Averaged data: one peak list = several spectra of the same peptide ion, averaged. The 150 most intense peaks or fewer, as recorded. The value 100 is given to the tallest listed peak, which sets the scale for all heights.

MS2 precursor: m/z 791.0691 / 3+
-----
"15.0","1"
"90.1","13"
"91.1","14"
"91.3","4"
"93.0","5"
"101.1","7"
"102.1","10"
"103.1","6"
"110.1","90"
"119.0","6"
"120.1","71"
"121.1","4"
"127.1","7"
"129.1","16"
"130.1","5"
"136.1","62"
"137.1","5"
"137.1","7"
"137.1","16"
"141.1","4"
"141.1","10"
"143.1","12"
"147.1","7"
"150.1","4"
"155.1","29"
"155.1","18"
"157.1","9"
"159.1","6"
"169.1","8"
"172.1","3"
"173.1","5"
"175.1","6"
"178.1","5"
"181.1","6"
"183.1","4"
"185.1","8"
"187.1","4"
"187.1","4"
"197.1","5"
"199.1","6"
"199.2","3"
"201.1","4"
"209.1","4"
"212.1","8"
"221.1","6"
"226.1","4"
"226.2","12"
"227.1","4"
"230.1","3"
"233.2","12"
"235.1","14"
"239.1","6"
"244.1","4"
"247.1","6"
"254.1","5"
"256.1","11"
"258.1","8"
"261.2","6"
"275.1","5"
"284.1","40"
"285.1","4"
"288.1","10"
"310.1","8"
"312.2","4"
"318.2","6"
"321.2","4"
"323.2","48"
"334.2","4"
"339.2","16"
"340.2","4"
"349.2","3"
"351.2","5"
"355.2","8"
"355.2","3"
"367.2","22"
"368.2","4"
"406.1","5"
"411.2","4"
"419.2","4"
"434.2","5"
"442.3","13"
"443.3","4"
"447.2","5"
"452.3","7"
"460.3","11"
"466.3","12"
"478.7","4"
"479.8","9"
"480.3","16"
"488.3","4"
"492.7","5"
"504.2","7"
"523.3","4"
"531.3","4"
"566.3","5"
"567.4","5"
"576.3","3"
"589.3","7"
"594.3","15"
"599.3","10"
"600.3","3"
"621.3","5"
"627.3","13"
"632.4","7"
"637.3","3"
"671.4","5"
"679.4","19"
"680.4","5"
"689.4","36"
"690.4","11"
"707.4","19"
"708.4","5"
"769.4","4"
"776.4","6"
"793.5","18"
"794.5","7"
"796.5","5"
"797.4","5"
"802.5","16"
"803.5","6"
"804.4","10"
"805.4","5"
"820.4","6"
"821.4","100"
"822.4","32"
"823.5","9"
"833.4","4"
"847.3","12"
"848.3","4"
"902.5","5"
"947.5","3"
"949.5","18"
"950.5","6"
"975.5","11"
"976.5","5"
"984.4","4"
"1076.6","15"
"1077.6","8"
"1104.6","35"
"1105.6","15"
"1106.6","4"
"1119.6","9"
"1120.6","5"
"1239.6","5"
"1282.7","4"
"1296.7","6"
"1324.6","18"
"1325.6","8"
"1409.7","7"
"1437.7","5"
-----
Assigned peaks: 110.1 [imm H]; 136.1 [imm Y]; 157.1 [a2]; 185.1 [b2]
Best candidate: ALR[Deamidated]DQLNPGEYGLF[Deamidated]LGTAHPAK[Deamidated] (low, 55%)

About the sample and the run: The sample derives from Escherichia coli. Dissociation method: HCD. Fragment masses are of low resolution, good to about 0.5 m/z.